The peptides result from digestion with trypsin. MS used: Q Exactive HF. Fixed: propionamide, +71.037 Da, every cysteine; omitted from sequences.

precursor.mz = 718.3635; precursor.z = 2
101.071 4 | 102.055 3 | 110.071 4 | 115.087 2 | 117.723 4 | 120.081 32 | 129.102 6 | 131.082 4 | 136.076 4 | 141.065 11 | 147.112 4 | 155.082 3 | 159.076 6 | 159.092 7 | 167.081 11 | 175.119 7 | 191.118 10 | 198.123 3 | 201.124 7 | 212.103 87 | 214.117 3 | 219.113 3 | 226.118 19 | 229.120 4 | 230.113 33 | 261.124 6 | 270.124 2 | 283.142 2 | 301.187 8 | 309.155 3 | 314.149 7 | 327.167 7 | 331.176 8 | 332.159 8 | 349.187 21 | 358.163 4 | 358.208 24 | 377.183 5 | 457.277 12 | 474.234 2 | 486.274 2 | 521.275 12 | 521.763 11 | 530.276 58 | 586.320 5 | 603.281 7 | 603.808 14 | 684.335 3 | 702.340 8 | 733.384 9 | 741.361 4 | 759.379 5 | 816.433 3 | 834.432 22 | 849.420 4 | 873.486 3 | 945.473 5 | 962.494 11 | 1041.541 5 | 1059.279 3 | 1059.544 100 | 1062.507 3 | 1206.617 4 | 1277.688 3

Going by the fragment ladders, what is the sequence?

The neutral mass calculated from the precursor m/z 718.3635 and charge 2+ is 1434.712 Da.

From the C-terminus, the y series, with water plus one proton (19.018) as its origin:
y1 147.112: +128.094 = K
y3 301.187: +154.075 = a gap (could be G + P, in either order)
y4 358.208: +57.021 = G
y5 457.277: +99.069 = V
y6 586.320: +129.043 = E
y7 733.384: +147.064 = F
y8 834.432: +101.048 = T
y9 962.494: +128.062 = Q
y10 1059.544: +97.050 = P
y11 1206.617: +147.073 = F
End of the y ladder to MH+: 229.10 = a gap (could be Q + T, in either order)

Starting from a proton (1.007), the b series reads from the N-terminus:
b2 159.076: +158.069 = a gap (could be A + S, or G + T, in either order)
b3 230.113: +71.037 = A
b4 377.183: +147.070 = F
b5 474.234: +97.051 = P

These steps get as far as (158.069 Da)AFPQTFEVG(154.075 Da)K, leaving the gaps open.

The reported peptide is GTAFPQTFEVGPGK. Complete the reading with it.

Gap 158.069 -> GT (158.069)
Gap 154.075 -> PG (154.074)
Total: 1434.714 Da calculated, 1434.712 Da from the precursor.

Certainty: 99%
Peak identities:
  101.071 immonium Q
  102.055 immonium E
  120.081 immonium F
  129.102 y1-H2O
  131.082 a2
  141.065 b2-H2O
  147.112 y1
  155.082 GP internal
  159.076 b2
  191.118 AF-CO internal
  198.123 PQ-CO internal
  201.124 EV-CO internal
  212.103 b3-H2O
  219.113 AF internal
  226.118 PQ internal
  229.120 EV internal
  230.113 b3
  301.187 y3
  309.155 PQT-H2O internal
  327.167 PQT internal
  349.187 a4
  358.208 y4
  377.183 b4
  457.277 y5
  474.234 b5
  521.275 y10-H2O²⁺
  521.763 y10-NH3²⁺
  530.276 y10²⁺
  586.320 y6
  603.281 PQTFE internal
  603.808 y11²⁺
  702.340 PQTFEV internal
  733.384 y7
  816.433 y8-H2O
  834.432 y8
  945.473 y9-NH3
  962.494 y9
  1041.541 y10-H2O
  1059.544 y10
  1206.617 y11